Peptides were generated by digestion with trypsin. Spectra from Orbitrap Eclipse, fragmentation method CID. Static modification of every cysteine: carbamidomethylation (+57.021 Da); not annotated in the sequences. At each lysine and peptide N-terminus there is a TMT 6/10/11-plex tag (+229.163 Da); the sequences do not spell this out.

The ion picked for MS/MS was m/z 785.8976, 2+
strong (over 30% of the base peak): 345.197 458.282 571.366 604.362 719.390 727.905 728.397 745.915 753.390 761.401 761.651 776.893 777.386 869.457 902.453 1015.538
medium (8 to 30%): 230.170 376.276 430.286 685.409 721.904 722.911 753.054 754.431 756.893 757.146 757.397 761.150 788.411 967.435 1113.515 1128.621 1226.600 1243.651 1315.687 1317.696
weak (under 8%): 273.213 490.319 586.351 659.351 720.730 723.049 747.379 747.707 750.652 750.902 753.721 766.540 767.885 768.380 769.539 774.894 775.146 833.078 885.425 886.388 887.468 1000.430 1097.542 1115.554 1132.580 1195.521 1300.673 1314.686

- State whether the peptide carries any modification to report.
  Yes, the peptide is modified: phosphorylation on S5.

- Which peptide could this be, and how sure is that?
  DIINS(ph)DNNK [99%]

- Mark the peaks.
  y3	604.36
b6-98	869.46
y6-98	902.45
precursor-17^2	777.39
b3	571.37
b1	345.20
y7-98	1015.54
b2	458.28
y4	719.39
precursor-18^2	776.89
b4	685.41
y8-98	1128.62
b6	967.44
y5-98	788.41
b5-98	754.43
y1	376.28
y8	1226.60
a2	430.29
y7	1113.52
cleaved tag	230.17
b8-98	1097.54
y2	490.32
y6	1000.43
y3-18	586.35
b8	1195.52
y5	886.39

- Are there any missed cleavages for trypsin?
  Zero missed sites.

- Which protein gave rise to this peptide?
  Uncharacterized protein (PF3D7_1147300, Q8IHP7), residues 378 to 386.

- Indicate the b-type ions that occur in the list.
  b1, b2, b3, b4, b6 and b8.

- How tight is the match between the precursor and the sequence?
  Calculated m/z 785.8976 implies an error of +0.1 ppm.